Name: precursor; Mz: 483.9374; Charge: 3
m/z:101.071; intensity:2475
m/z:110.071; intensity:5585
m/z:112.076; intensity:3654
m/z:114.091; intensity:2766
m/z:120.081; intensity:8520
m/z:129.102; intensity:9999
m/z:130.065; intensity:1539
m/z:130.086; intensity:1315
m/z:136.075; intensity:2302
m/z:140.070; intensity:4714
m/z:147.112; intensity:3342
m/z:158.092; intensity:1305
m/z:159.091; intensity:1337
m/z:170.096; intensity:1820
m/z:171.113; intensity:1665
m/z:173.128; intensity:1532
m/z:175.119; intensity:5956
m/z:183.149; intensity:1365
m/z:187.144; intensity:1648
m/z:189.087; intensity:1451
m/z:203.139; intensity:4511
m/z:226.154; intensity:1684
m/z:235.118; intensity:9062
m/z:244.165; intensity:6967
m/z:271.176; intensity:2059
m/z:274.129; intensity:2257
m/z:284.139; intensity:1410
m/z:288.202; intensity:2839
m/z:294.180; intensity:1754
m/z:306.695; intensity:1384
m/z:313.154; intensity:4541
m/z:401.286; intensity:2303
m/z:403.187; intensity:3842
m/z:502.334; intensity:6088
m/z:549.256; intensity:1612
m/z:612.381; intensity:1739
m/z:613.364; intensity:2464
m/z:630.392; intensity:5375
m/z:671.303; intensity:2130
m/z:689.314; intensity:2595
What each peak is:
ion	m/z
y1 +R	175.119
y2 +L	288.202
y3 +L	401.286
y4 +T	502.334
y5 +Q	630.392
b2 +HP	235.118
b4 +WQ	549.256
y1-NH3	158.092
y2-NH3	271.176
y5-H2O	612.381
y5-NH3	613.364
y5-H2O^2+	306.695
b3-H2O	403.187
b6-H2O	689.314
int PW	284.139
immonium Q	101.071
immonium H	110.071
immonium W	159.091
Proposed sequence: HPWQASLQTLLR (confidence 0.99)
Modifications: none
Molecular formula: C66H104N20O17
Calculated mass: 1448.7888 Da
Precursor error: +1.1 ppm
Share of listed intensity explained: 45%
Backbone bonds with an ion: 7 of 11
Measured neutral mass: 1448.790 Da
Order not fixed by the main ion series: H1-P2, W3-Q4, A5-L7

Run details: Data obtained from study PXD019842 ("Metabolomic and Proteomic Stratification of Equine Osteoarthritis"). The sample was taken from Equus caballus. Sample conditions: material: synovial fluid; extract: ProteoMiner depleted. The digestion used trypsin. MS instrument: Q Exactive.